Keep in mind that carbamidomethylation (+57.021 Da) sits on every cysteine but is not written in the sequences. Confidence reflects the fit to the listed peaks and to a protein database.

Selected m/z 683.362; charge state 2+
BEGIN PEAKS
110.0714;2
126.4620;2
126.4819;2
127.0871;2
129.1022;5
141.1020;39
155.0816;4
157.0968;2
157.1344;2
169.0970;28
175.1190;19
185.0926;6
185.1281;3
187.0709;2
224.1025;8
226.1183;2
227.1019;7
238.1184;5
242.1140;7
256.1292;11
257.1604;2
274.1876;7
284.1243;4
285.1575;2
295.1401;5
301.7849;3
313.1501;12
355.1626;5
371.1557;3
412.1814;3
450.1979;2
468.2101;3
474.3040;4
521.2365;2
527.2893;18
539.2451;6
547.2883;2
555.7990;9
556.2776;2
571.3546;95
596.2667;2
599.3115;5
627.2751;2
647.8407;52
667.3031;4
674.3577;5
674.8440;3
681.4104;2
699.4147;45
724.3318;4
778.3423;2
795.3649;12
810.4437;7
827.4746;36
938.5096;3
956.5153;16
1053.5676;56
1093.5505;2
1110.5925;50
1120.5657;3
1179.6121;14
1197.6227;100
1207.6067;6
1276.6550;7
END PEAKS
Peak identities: [(175.12, "y(1)+"), (274.19, "y(2)+"), (474.30, "y(4)+"), (571.35, "y(5)+"), (699.41, "y(6)+"), (827.47, "y(7)+"), (956.52, "y(8)+"), (1053.57, "y(9)+"), (527.29, "y(9)++"), (1110.59, "y(10)+"), (555.80, "y(10)++"), (1197.62, "y(11)+"), (599.31, "y(11)++"), (647.84, "y(12)++"), (169.10, "b(2)+"), (256.13, "b(3)+"), (313.15, "b(4)+"), (539.25, "b(6)+"), (667.30, "b(7)+"), (795.36, "b(8)+"), (257.16, "y(2)-NH3+"), (681.41, "y(6)-H2O+"), (810.44, "y(7)-NH3+"), (938.51, "y(8)-H2O+"), (547.29, "y(10)-NH3++"), (1179.61, "y(11)-H2O+"), (1276.66, "y(12)-H2O+"), (238.12, "b(3)-H2O+"), (295.14, "b(4)-H2O+"), (521.24, "b(6)-H2O+"), (778.34, "b(8)-NH3+"), (141.10, "a(2)+"), (285.16, "a(4)+"), (674.36, "precursor-H2O++"), (674.84, "precursor-NH3++"), (127.09, "GP-CO internal"), (155.08, "GP internal"), (157.10, "PS-CO internal"), (185.09, "PS internal"), (224.10, "PSG-H2O internal"), (226.12, "QP internal"), (227.10, "PE internal"), (242.11, "PSG internal"), (284.12, "GPE internal"), (355.16, "PEQ internal"), (371.16, "SGPE internal"), (412.18, "GPEQ internal"), (468.21, "PSGPE internal"), (596.27, "PSGPEQ internal")]
Peptide call: APSGPEQQPSLVR (prob. 99%)
Theoretical neutral mass: 1364.7048 Da
Explained intensity: 95%
Cleavages seen: 11 of 12
Species: Sordaria macrospora
Measured neutral mass: 1364.709 Da
Order taken from the database: S10-L11

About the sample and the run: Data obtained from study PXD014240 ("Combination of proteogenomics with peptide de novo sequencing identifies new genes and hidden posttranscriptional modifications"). Sampled organism(s): Sordaria macrospora. Sample conditions: strain: R19027 (wild type); genotype: wild type; genome: PRJNA391581; material: mycelium; time: 7 days; medium: BMM liquid medium; method: trypsin digestion, pH 8. The digestion used trypsin.